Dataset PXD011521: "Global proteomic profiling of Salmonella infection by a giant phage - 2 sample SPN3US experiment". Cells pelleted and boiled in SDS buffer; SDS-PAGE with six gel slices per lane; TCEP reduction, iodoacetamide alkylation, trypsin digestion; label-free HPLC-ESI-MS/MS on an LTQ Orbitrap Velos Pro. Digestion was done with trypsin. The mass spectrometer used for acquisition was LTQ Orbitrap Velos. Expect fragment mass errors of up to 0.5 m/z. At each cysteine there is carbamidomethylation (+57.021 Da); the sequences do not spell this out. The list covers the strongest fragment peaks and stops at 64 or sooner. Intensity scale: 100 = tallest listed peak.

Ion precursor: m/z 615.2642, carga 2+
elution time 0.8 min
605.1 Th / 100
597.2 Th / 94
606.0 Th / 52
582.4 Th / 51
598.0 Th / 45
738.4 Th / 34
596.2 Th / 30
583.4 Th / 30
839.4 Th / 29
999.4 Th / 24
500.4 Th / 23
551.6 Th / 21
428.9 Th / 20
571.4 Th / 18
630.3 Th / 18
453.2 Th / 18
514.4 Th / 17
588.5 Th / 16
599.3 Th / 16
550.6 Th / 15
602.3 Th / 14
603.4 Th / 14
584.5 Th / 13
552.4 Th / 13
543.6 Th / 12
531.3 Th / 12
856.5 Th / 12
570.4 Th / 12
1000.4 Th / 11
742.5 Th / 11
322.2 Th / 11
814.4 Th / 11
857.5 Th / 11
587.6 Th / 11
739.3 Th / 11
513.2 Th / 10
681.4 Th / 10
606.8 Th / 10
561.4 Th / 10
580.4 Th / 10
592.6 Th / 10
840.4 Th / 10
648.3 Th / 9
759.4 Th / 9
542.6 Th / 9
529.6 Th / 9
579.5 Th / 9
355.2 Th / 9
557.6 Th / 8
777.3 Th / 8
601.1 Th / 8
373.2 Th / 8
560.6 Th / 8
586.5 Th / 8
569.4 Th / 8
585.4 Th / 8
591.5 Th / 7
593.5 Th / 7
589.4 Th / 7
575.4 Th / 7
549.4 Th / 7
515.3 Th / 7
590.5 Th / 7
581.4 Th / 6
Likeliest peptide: [Acetyl]-STCTGVEMFR
Confidence: favoured, 75%
Fragment ions:
605.1 Th / 100 (?)
597.2 Th / 94 (?)
606.0 Th / 52 (?)
582.4 Th / 51 (y4)
598.0 Th / 45 (?)
738.4 Th / 34 (y6)
596.2 Th / 30 (?)
583.4 Th / 30 (?)
839.4 Th / 29 (y7)
999.4 Th / 24 (y8)
500.4 Th / 23 (y8^2)
551.6 Th / 21 (?)
428.9 Th / 20 (?)
571.4 Th / 18 (?)
630.3 Th / 18 (b6-H2O)
453.2 Th / 18 (y3)
514.4 Th / 17 (?)
588.5 Th / 16 (?)
599.3 Th / 16 (?)
550.6 Th / 15 (?)
602.3 Th / 14 (?)
603.4 Th / 14 (?)
584.5 Th / 13 (?)
552.4 Th / 13 (?)
543.6 Th / 12 (?)
531.3 Th / 12 (?)
856.5 Th / 12 (?)
570.4 Th / 12 (?)
1000.4 Th / 11 (y8 M+1)
742.5 Th / 11 (?)
322.2 Th / 11 (y2)
814.4 Th / 11 (?)
857.5 Th / 11 (?)
587.6 Th / 11 (?)
739.3 Th / 11 (y6 M+1)
513.2 Th / 10 (?)
681.4 Th / 10 (y5)
606.8 Th / 10 (?)
561.4 Th / 10 (?)
580.4 Th / 10 (?)
592.6 Th / 10 (?)
840.4 Th / 10 (y7 M+1)
648.3 Th / 9 (b6)
759.4 Th / 9 (b7-H2O)
542.6 Th / 9 (?)
529.6 Th / 9 (?)
579.5 Th / 9 (?)
355.2 Th / 9 (?)
557.6 Th / 8 (?)
777.3 Th / 8 (b7)
601.1 Th / 8 (?)
373.2 Th / 8 (b3-H2O)
560.6 Th / 8 (?)
586.5 Th / 8 (?)
569.4 Th / 8 (?)
585.4 Th / 8 (?)
591.5 Th / 7 (?)
593.5 Th / 7 (?)
589.4 Th / 7 (?)
575.4 Th / 7 (?)
549.4 Th / 7 (b5)
515.3 Th / 7 (?)
590.5 Th / 7 (?)
581.4 Th / 6 (?)